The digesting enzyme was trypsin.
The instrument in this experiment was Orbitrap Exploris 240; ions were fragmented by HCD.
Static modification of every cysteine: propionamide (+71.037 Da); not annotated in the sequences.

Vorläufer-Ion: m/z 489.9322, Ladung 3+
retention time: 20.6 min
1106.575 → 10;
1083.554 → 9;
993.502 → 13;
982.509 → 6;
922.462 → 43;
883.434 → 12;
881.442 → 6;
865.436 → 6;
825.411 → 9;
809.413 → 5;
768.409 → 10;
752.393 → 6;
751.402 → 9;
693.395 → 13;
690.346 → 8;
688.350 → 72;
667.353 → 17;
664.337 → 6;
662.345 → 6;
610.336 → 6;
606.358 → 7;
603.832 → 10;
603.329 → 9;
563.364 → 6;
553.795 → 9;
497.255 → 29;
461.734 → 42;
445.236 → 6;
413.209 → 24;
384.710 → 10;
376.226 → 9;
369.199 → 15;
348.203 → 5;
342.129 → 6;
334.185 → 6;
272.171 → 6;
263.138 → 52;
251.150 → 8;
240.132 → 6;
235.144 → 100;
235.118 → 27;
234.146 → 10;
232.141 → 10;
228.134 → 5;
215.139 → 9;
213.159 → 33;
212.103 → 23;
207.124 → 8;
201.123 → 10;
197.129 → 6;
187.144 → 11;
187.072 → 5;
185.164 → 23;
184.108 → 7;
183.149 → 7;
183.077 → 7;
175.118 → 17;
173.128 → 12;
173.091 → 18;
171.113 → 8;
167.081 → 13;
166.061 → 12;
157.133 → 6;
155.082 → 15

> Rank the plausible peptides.
VYVLAPHPDELSK, 99%

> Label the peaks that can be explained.
173.128 [int. LS-CO]; 185.164 [int. VL-CO]; 201.123 [int. LS]; 207.124 [int. PH-CO]; 213.159 [int. VL]; 234.146 [y2]; 235.118 [int. PH]; 235.144 [a2]; 263.138 [b2]; 342.129 [int. PDE]; 413.209 [y7++]; 461.734 [y8++]; 497.255 [y9++]; 553.795 [y10++]; 603.329 [y11++]; 603.832 [y11++ iso1]; 688.350 [y6]; 825.411 [y7]; 922.462 [y8]; 993.502 [y9]; 1106.575 [y10]

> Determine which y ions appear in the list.
y2, y6, y7, y8, y9, y10 and y11.